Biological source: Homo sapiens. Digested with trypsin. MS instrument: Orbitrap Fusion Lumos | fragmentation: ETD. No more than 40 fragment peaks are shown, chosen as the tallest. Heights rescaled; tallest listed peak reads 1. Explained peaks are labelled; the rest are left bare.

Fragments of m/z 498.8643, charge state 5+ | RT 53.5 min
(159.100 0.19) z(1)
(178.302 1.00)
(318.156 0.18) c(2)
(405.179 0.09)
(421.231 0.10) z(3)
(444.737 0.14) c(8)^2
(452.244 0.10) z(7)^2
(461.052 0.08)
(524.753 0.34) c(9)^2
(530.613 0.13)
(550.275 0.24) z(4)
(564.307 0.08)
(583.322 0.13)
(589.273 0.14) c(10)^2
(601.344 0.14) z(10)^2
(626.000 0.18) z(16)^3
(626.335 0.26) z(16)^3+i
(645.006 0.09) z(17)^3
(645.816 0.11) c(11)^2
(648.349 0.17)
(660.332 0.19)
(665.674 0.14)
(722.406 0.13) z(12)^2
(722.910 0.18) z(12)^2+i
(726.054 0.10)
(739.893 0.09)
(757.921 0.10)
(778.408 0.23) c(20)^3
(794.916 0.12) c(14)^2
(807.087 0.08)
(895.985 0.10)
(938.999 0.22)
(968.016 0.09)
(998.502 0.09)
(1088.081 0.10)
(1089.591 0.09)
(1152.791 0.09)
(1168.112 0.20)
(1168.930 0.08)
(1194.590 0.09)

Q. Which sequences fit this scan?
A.
  YHQIGSGKC[+57.0215]EIKVAQPKEVYR	very strong, 99%

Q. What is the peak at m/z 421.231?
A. m/z 421.231 is identified as z(3), representing the last 3 residues (VYR), charge 1+.

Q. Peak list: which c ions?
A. c2, c8, c9, c10, c11, c14 and c20.

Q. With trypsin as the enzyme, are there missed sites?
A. Count: 3. Location: after K8, K12 and K17.

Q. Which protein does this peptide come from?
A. Heterogeneous nuclear ribonucleoprotein D-like (HNRNPDL, O14979), residues 295 to 315.